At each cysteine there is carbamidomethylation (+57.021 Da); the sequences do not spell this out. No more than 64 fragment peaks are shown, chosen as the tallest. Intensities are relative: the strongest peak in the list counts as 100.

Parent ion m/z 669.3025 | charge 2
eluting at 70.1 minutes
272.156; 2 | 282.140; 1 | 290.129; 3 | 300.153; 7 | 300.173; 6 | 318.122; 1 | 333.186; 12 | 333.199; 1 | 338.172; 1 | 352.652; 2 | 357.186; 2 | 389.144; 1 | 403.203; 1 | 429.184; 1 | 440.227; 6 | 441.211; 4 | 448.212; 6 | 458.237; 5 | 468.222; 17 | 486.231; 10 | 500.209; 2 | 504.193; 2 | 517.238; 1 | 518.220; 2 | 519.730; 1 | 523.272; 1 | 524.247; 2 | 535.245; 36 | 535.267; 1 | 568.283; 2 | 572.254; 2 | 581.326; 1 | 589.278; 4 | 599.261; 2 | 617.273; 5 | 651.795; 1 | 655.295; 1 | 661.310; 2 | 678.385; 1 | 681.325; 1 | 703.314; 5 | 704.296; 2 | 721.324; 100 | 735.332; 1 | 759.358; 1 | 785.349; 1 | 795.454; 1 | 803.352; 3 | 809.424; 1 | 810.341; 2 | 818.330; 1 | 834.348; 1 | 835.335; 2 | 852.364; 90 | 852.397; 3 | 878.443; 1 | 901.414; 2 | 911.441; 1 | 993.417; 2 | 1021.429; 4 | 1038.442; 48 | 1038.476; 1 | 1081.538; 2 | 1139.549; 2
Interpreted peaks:
333.19	y3
448.21	y4
535.25	y5
721.32	y6
852.36	y7
1038.44	y8
519.73	y8++
300.15	b3
486.23	b4
617.27	b5
803.35	b6
517.24	y5-H2O
518.22	y5-NH3
703.31	y6-H2O
704.30	y6-NH3
352.65	y6-NH3++
834.35	y7-H2O
835.34	y7-NH3
468.22	b4-H2O
599.26	b5-H2O
272.16	a3
458.24	a4
589.28	a5
389.14	internal WSD
Putative IDs:
1. EGLWMWSDGTR | firm
Calculated mass: 1336.5870 Da
Matched intensity: 83%
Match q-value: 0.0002

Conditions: Digestion of the proteins employed trypsin. Instrument: timsTOF Pro.